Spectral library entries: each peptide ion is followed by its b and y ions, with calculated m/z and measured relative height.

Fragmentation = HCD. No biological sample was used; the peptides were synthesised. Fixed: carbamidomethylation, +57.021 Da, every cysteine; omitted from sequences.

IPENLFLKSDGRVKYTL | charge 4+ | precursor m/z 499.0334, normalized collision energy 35
132.10 999 y1
211.14 190 b2
233.15 300 y2
418.75 519 y7²⁺
454.23 330 b4
476.27 60 y8²⁺
519.78 190 y9²⁺
524.31 100 y4
551.98 70 y14³⁺
583.83 420 y10²⁺
595.00 80 y15³⁺
621.34 60 b16³⁺
627.35 509 y16³⁺
640.37 250 y11²⁺
713.91 270 y12²⁺
770.45 170 y13²⁺
827.47 470 b7
836.50 160 y7
891.99 160 y15²⁺
951.53 80 y8
1038.56 400 y9
1166.65 160 y10
1279.74 70 y11

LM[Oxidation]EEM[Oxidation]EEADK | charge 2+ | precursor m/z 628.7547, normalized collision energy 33
147.11 330 y1
261.13 390 b2
262.14 250 y2
333.18 290 y3
390.17 110 b3
462.22 200 y4
572.21 290 y9²⁺
591.26 190 y5
738.30 240 y6
867.34 310 y7
996.38 999 y8
1143.42 160 y9

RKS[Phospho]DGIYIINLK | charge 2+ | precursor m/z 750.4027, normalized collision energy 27
147.11 719 y1
260.20 999 y2
285.20 629 b2
374.24 909 y3
487.32 689 y4
507.24 270 b8²⁺
567.23 719 b4
600.41 190 y5
620.81 909 b10²⁺
677.35 659 b11²⁺
737.33 380 b6
763.47 569 y6
900.40 260 b7
933.58 739 y8
1013.48 440 b8
1048.60 539 y9
1126.57 769 b9
1215.60 470 y10
1240.61 310 b10

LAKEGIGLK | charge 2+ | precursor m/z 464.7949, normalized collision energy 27
147.11 220 y1
185.13 270 b2
260.20 30 y2
313.22 40 b3
317.22 110 y3
372.73 999 y7²⁺
408.25 809 y8²⁺
430.30 30 y4
442.27 110 b4
487.32 250 y5
499.29 30 b5
612.37 50 b6
616.37 569 y6
669.39 80 b7
744.46 689 y7
782.48 80 b8
815.50 390 y8

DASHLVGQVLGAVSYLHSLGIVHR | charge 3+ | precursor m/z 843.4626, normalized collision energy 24
411.16 333 b4
524.25 666 b5
623.31 500 b6
781.47 333 y7
811.46 166 y15²⁺
918.53 166 y8
953.54 999 y18²⁺
1003.07 833 y19²⁺
1059.61 333 y20²⁺

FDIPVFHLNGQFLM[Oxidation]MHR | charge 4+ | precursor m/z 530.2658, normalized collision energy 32
175.12 410 y1
263.10 999 b2
295.63 40 y4²⁺
312.18 210 y2
352.17 180 y5²⁺
376.19 40 b3
425.71 120 y6²⁺
443.22 280 y3
467.23 40 y11³⁺
516.25 100 y12³⁺
518.25 30 y8²⁺
575.27 40 y9²⁺
581.63 599 y14³⁺
590.25 569 y4
619.32 40 y15³⁺
631.81 110 y10²⁺
700.34 260 y11²⁺
703.34 330 y5
773.87 360 y12²⁺
823.41 130 y13²⁺
850.41 230 y6
871.93 280 y14²⁺
1035.49 40 y8
1149.53 80 y9
1262.61 40 y10